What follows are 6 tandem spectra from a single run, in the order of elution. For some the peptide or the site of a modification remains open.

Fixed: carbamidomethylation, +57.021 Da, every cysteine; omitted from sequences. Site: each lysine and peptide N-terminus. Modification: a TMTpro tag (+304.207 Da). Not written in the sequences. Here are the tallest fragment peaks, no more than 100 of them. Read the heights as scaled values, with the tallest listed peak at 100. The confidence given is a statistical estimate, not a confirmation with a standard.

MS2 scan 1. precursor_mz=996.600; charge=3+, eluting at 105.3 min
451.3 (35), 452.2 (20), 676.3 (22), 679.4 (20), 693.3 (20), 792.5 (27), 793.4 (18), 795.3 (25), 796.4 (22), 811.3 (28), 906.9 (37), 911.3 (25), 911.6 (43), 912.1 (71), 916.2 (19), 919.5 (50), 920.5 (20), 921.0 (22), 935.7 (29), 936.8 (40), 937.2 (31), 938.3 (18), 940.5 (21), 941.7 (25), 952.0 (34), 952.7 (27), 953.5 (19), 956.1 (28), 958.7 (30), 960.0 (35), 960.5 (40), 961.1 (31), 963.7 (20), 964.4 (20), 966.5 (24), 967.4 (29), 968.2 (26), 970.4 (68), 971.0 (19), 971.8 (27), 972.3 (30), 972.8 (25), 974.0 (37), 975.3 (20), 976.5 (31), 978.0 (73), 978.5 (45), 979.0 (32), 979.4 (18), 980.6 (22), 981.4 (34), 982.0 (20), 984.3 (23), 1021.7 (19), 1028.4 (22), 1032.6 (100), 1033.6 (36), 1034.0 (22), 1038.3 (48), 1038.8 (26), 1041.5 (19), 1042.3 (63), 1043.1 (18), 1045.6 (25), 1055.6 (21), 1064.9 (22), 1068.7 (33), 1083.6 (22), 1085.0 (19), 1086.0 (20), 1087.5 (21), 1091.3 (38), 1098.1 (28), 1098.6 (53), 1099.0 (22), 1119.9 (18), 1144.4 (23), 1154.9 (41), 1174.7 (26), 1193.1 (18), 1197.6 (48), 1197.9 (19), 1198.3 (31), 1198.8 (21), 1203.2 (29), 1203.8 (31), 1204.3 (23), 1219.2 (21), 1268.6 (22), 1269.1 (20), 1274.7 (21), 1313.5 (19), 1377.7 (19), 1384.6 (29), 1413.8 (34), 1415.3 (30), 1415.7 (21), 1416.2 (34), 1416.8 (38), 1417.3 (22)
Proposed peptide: TSAELLLPIKEDYIIEVK selected as M+1
Confidence in the match: almost certain
Ion assignments:
451.3 → y1
679.4 → y3
792.5 → y4
1068.7 → y6
978.0 → y11(2+)
1091.3 → y13(2+)
693.3 → b4
919.5 → b6
1032.6 → b7
960.5 → b12(2+)
1041.5 → b13(2+)
1098.6 → b14(2+)
1154.9 → b15(2+)
1219.2 → b16(2+)
1268.6 → b17(2+)
793.4 → y4 isotope
920.5 → b6 isotope
1033.6 → b7 isotope

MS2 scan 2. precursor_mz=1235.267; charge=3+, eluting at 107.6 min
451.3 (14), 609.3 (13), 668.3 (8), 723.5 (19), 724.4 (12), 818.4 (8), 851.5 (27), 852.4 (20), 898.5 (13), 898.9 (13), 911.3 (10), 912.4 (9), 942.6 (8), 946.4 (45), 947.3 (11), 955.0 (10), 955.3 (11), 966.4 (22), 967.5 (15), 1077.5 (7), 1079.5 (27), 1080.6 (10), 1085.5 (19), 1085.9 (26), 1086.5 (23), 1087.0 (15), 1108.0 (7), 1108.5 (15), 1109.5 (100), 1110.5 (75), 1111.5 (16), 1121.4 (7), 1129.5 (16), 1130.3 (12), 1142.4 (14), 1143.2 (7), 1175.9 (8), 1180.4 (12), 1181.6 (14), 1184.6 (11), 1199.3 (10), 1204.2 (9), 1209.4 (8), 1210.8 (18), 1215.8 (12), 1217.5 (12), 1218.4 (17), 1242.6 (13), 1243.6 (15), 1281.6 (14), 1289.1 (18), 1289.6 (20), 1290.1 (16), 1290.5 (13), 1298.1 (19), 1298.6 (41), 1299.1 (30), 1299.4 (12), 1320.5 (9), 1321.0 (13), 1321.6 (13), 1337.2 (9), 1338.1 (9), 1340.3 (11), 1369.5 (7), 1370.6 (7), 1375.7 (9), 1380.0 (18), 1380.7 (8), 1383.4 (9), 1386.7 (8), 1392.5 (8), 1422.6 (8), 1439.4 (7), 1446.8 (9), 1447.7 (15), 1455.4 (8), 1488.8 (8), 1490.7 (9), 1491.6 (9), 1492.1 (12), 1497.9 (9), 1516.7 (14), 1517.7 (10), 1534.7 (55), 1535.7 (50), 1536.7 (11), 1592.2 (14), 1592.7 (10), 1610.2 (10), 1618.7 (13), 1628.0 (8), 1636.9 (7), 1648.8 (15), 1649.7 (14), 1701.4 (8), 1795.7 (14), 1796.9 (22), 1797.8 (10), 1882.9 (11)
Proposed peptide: YTTFEYPNTINFSCNTGFYLN[Deamidated]GANSAK
Confidence in the match: about even
Other candidates: YTTFEYPNTINFSCNTGFYLNGAN[Deamidated]SAK, less likely
Same sequence; the site is what is uncertain.
Ion assignments (top candidate):
451.3 → y1
609.3 → y3
723.5 → y4
851.5 → y6
966.4 → y7
1242.6 → y9
911.3 → y14(2+)
955.0 → y15(2+)
1085.9 → y17(2+)
1298.6 → y21(2+)
946.4 → b5
1109.5 → b6
1534.7 → b10
1648.8 → b11
1882.9 → b13
1129.5 → b16(2+)
1369.5 → b20(2+)
1370.6 → y22-H2O(2+)
1516.7 → b10-H2O
1079.5 → y8 or b15(2+)
1446.8 → y11 or b22-H2O(2+)
947.3 → b5 isotope
967.5 → y7 isotope
1110.5 → b6 isotope
1535.7 → b10 isotope
1649.7 → b11 isotope

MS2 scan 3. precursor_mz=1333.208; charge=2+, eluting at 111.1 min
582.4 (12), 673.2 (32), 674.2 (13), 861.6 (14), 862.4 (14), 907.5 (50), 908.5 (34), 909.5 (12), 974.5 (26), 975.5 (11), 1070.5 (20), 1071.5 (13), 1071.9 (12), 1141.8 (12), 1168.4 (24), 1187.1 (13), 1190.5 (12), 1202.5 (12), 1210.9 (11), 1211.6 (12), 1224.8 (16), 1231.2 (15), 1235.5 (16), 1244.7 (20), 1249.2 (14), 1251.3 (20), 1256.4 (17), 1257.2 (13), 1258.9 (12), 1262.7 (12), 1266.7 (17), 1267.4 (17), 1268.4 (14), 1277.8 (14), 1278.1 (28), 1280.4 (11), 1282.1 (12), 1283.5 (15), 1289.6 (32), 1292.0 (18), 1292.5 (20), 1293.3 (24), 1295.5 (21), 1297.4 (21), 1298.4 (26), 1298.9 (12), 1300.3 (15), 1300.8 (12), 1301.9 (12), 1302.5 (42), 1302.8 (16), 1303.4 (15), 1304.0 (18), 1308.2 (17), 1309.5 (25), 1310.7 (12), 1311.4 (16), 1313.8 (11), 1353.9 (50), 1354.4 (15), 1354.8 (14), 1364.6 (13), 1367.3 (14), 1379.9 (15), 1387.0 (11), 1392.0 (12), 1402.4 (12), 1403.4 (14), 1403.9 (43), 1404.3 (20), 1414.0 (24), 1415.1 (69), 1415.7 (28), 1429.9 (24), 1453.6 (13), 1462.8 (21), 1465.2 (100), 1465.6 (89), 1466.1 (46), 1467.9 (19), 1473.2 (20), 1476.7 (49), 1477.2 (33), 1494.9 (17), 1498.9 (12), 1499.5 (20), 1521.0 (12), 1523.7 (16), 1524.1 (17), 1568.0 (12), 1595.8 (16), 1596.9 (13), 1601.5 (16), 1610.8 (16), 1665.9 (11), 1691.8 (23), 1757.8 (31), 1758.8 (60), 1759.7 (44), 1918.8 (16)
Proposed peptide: DTILNINFQCAYPLDMK selected as M+1
Confidence in the match: about even
Other candidates: DTILNIN[Deamidated]FQCAYPLDMK, less likely; DTILNINFQ[Deamidated]CAYPLDMK, less likely; DTILN[Deamidated]INFQCAYPLDMK, less likely
The 1 Da shift has two readings: isotope or deamidation.
Ion assignments (top candidate):
582.4 → y2
907.5 → y5
1141.8 → y7
861.6 → b5
974.5 → b6
1235.5 → b8
1523.7 → b10
1757.8 → b12
1070.5 → y6 or b7-H2O
908.5 → y5 isotope
975.5 → b6 isotope

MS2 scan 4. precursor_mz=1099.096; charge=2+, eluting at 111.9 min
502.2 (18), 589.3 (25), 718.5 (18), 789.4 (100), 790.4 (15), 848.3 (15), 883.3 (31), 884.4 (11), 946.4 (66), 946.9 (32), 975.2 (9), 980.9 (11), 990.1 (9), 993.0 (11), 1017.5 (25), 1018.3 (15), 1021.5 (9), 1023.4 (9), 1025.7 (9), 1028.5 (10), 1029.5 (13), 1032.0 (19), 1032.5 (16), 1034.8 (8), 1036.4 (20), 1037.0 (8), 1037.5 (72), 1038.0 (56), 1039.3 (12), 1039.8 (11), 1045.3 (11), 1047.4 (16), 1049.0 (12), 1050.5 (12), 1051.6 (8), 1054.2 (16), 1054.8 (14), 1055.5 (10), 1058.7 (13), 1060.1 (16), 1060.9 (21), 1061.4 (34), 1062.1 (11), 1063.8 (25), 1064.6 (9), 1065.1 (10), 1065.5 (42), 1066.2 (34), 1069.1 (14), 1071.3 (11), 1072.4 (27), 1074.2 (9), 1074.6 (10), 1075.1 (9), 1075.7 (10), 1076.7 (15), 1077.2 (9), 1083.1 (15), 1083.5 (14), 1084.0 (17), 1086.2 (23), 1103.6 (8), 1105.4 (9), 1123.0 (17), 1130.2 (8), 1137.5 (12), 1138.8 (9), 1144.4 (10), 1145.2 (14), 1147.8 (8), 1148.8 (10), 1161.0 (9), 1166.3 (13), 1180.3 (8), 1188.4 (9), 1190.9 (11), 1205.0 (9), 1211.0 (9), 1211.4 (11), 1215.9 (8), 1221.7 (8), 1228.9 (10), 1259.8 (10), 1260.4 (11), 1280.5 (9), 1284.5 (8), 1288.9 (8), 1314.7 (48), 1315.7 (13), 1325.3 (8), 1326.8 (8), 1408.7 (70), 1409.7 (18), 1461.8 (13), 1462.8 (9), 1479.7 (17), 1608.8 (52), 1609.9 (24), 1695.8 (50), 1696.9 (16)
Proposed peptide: ALASAAPSQNVFFSPVSIS
Confidence in the match: highly likely
Ion assignments:
502.2 → y5
589.3 → y6
883.3 → y8
1408.7 → y13
1479.7 → y14
718.5 → b5
789.4 → b6
1314.7 → b11
1461.8 → b12
1608.8 → b13
1695.8 → b14
1083.5 → b9-H2O
790.4 → b6 isotope
884.4 → y8 isotope
1315.7 → b11 isotope
1409.7 → y13 isotope
1462.8 → b12 isotope
1609.9 → b13 isotope
1696.9 → b14 isotope

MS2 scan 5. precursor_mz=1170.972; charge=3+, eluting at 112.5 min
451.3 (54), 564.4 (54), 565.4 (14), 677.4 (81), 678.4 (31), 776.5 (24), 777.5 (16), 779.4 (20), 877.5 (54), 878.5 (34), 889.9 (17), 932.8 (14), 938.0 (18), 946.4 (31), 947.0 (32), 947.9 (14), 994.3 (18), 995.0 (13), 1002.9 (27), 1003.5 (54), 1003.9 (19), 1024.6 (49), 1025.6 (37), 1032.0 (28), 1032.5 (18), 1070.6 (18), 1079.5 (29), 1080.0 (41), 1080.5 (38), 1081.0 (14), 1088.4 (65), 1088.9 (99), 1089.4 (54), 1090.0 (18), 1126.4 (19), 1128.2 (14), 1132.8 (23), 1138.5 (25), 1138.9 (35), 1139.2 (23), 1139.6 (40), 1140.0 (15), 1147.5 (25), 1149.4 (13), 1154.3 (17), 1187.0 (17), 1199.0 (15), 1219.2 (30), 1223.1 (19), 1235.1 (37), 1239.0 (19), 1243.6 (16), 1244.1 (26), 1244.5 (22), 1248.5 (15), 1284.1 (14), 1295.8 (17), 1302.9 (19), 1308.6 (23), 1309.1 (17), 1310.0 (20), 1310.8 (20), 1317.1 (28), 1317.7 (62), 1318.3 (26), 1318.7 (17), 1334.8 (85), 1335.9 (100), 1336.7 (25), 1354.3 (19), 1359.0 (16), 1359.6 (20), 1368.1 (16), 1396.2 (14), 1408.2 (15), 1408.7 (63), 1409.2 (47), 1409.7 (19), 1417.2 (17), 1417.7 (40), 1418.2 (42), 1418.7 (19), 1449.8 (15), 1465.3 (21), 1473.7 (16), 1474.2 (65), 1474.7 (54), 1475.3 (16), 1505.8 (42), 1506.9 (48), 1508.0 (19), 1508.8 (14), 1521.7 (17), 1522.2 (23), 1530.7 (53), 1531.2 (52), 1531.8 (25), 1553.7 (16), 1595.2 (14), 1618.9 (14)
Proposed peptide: EN[Deamidated]FLHMSVQSDDALLGNPVNFTVILK
Confidence in the match: about even
Other candidates: ENFLHMSVQSDDALLGNPVNFTVILK selected as M+1, less likely; ENFLHMSVQSDDALLGNPVN[Deamidated]FTVILK, less likely; ENFLHMSVQSDDALLGN[Deamidated]PVNFTVILK, less likely
Ion assignments (top candidate):
451.3 → y1
564.4 → y2
677.4 → y3
776.5 → y4
877.5 → y5
1024.6 → y6
1138.5 → y7
1334.8 → y9
1505.8 → y11
1618.9 → y12
1408.2 → y23(2+)
946.4 → b5
947.0 → b14(2+)
1003.5 → b15(2+)
1032.0 → b16(2+)
1088.9 → b17(2+)
1187.0 → b19(2+)
1244.1 → b20(2+)
1317.7 → b21(2+)
1368.1 → b22(2+)
1418.2 → b23(2+)
1474.2 → b24(2+)
1530.7 → b25(2+)
1147.5 → b7-NH3
938.0 → b14-H2O(2+)
1308.6 → b21-H2O(2+)
1465.3 → b24-H2O(2+)
1521.7 → b25-H2O(2+)
565.4 → y2 isotope
678.4 → y3 isotope
878.5 → y5 isotope
1025.6 → y6 isotope
1506.9 → y11 isotope

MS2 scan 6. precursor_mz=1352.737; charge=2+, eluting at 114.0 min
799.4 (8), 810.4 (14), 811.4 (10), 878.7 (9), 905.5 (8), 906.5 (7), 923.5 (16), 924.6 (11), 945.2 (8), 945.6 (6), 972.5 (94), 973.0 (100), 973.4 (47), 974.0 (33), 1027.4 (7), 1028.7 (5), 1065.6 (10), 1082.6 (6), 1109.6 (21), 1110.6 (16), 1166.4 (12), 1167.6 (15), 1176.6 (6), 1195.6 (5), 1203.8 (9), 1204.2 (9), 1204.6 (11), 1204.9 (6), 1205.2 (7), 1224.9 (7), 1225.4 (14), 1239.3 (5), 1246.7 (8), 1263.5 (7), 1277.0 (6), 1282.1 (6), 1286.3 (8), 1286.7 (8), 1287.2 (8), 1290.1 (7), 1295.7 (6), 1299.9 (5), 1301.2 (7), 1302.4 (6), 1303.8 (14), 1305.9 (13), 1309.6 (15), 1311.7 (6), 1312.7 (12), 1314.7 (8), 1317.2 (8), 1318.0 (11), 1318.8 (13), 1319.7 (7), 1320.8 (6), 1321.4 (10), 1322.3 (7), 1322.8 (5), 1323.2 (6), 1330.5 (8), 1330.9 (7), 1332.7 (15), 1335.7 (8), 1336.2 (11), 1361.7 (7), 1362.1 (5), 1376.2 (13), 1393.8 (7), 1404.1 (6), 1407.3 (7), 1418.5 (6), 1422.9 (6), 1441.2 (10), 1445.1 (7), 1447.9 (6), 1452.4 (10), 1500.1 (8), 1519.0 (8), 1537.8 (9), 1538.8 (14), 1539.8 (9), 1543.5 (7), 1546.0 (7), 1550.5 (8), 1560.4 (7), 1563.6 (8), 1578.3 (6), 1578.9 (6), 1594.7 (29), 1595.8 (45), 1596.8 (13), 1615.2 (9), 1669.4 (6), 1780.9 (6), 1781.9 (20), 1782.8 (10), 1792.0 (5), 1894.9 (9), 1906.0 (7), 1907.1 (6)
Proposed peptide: YQLTLWGPEGN[Deamidated]ILDYANK
Confidence in the match: less likely
Other candidates: YQLTLWGPEGNILDYANK selected as M+1, less likely
Ion assignments (top candidate):
799.4 → y4
1027.4 → y6
1312.7 → y9
1538.8 → y11
1595.8 → y12
1781.9 → y13
1894.9 → y14
810.4 → b4
923.5 → b5
1109.6 → b6
1906.0 → b14
1295.7 → y9-NH3
905.5 → b5-H2O
1246.7 → b8-NH3
811.4 → b4 isotope
924.6 → b5 isotope
1110.6 → b6 isotope
1539.8 → y11 isotope
1596.8 → y12 isotope
1782.8 → y13 isotope
1907.1 → b14 isotope

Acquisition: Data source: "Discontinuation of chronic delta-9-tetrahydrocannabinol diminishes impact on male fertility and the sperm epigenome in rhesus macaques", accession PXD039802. Biological source: Macaca mulatta. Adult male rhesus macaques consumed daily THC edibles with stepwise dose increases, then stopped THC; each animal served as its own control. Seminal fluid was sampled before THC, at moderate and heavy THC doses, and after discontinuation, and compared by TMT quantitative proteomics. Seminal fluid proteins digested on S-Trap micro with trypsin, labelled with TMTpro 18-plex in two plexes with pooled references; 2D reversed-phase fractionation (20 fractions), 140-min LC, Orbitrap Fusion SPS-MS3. Sample conditions: run type: fraction series; material: seminal fluid; mixed conditions: pre-THC, moderate THC, heavy THC and post-discontinuation samples plus pooled reference. Peptides were produced with trypsin as the protease. The instrument used was Orbitrap Fusion. Fragments were measured at unit resolution, so match them within 0.5 m/z.